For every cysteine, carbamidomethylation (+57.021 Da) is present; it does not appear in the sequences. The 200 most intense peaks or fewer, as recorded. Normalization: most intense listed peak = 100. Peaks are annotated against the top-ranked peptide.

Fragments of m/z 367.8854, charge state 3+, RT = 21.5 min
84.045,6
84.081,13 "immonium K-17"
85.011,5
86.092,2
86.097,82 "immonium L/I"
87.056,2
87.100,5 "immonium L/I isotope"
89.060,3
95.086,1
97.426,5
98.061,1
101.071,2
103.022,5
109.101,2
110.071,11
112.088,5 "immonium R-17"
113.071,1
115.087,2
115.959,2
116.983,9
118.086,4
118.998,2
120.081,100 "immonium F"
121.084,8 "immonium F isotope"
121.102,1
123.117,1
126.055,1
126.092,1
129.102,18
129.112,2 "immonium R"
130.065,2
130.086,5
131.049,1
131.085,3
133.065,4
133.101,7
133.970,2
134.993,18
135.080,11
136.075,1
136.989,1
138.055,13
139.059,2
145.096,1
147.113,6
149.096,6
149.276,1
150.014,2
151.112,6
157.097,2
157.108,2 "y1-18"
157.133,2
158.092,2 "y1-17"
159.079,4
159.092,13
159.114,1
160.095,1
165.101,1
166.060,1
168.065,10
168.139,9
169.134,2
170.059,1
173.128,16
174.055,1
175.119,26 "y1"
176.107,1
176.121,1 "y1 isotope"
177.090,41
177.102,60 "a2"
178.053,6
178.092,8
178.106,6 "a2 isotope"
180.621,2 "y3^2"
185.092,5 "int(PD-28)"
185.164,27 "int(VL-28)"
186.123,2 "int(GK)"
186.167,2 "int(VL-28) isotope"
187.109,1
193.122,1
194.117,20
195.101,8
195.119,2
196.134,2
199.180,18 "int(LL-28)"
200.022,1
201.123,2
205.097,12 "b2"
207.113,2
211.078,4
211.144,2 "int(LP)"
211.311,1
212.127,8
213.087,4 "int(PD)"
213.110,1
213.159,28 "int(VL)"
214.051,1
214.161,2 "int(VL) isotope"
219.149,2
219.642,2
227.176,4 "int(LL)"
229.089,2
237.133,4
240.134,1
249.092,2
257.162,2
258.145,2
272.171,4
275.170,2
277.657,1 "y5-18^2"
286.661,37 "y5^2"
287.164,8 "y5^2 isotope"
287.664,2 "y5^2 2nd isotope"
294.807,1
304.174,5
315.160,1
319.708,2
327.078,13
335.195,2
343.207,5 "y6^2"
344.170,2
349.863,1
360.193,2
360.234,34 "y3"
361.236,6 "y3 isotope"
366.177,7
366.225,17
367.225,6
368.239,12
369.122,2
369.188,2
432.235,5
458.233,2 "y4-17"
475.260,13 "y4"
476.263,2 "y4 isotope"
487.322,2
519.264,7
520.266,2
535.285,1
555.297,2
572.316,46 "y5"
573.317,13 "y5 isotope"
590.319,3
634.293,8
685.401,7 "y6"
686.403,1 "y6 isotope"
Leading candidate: GFVLLPDGKR
Match confidence: 99%
Not ruled out: none found
Elemental formula: C51H84N14O13
Calculated mass: 1100.6342 Da
Error: +0.1 ppm
Residues the ladder does not order: G1-F2, V3-L4, G8-K9

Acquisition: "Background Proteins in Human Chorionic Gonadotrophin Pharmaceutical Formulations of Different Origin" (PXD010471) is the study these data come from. Organism: Homo sapiens. The digesting enzyme was trypsin. The measurements used Q Exactive as the mass spectrometer and HCD for fragmentation.